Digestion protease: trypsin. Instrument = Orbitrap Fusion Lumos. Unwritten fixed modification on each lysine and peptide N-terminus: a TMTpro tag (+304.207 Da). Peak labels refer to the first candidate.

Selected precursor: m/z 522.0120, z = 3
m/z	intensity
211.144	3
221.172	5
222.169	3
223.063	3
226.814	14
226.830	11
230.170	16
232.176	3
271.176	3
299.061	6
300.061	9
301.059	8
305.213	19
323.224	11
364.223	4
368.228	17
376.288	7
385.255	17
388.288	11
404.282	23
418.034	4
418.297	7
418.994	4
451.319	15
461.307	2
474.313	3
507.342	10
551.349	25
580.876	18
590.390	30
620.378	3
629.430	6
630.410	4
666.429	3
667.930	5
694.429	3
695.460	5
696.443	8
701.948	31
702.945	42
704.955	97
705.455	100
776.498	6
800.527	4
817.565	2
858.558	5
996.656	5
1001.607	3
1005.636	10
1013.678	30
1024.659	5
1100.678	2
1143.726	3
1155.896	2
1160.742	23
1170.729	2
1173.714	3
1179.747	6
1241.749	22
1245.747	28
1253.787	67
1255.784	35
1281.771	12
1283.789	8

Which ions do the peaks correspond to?
385.255: y3+ +PLR; 1013.678: y6+ +PVK; 507.342: y6++; 1160.742: y7+ +F; 580.876: y7++; 404.282: b1+ +V; 551.349: b2+ +F; 590.390: b5++ +PVK; 695.460: b7++ +PL; 271.176: y2-NH3+; 368.228: y3-NH3+; 800.527: y4-NH3+; 996.656: y6-NH3+; 1143.726: y7-NH3+; 376.288: a1+; 629.430: internal PVK; 776.498: internal FPVK; 305.213: intact tag

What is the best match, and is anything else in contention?
* VFPVKPLR 0.98

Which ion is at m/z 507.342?
The ion observed at m/z 507.342 is y6++. It represents the last 6 residues (PVKPLR), charge 2+.

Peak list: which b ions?
b1, b2, b5 and b7.